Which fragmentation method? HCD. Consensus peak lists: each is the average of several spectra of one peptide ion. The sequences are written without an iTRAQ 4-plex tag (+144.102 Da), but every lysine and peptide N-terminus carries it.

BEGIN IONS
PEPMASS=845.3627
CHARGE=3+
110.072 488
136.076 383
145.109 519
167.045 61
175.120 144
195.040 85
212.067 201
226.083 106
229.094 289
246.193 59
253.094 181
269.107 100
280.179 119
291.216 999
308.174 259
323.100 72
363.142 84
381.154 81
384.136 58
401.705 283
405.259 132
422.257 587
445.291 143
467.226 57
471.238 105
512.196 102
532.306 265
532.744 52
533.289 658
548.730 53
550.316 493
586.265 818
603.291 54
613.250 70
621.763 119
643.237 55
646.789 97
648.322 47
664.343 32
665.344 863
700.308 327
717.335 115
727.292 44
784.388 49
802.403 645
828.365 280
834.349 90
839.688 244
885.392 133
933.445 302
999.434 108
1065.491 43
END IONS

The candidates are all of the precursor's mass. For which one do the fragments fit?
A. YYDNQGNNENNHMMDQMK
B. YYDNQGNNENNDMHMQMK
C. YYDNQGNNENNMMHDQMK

Answer: C

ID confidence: 99%
Interpreted peaks:
291.22  y1
665.34  y4
586.27  b3
533.29  y3-NH3
802.40  y5
422.26  y2
145.11  cleaved tag
550.32  y3
110.07  H immonium
136.08  Y immonium
700.31  b4
933.45  y6
229.09  internal NN
401.71  y5++
828.37  b5
532.31  y3-H2O
308.17  b1
839.69  prec-NH3+++
253.09  internal HD
885.39  b6
280.18  a1
999.43  b7
471.24  b2
512.20  internal MHDQ
269.11  internal MH
646.79  y9++
381.15  internal HDQ
384.14  internal MHD
467.23  y6++
532.74  y7++
784.39  y5-H2O
648.32  y4-NH3